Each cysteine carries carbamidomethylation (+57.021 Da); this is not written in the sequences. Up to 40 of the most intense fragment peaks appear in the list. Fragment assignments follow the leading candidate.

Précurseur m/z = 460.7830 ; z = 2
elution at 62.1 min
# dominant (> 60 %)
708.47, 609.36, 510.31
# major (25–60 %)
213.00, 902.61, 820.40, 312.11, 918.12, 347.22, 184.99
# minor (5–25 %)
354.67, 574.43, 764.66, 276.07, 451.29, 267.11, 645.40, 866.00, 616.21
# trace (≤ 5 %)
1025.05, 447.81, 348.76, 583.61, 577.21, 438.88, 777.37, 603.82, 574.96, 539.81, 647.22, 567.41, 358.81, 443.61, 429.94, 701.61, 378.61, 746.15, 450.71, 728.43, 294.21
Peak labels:
* 276.07 = y(2) +TR
* 347.22 = y(3) +A
* 510.31 = y(4) +Y
* 609.36 = y(5) +V
* 708.47 = y(6) +V
* 354.67 = y(6)^2
* 213.00 = b(2) +VL
* 312.11 = b(3) +V
* 574.43 = b(5) +VY
* 645.40 = b(6) +A
* 294.21 = b(3)-H2O
* 728.43 = b(7)-H2O
* 184.99 = a(2)
Peptide call: VLVVYATR
Assignment confidence: high, 99%
Modifications: none; Theoretical neutral mass: 919.5491 Da; Precursor error: +2.5 ppm; Bonds covered: 5 of 7; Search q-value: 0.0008; Protein: Flavodoxin domain-containing protein (dnm_085590, A0A975BVG1); Protein's organism: Desulfonema magnum; Measured neutral mass: 919.551 Da

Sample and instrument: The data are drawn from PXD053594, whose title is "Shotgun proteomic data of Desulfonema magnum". Sample species: Desulfonema magnum str. Montpellier. Conditions of this sample: material: cells; medium: butyrate; extract: whole-cell lysate, in-solution tryptic digest (shotgun). Digested with trypsin. Measurements were performed with Bruker Daltonics amaZon series as the instrument. Fragment m/z values are accurate only to about 0.5.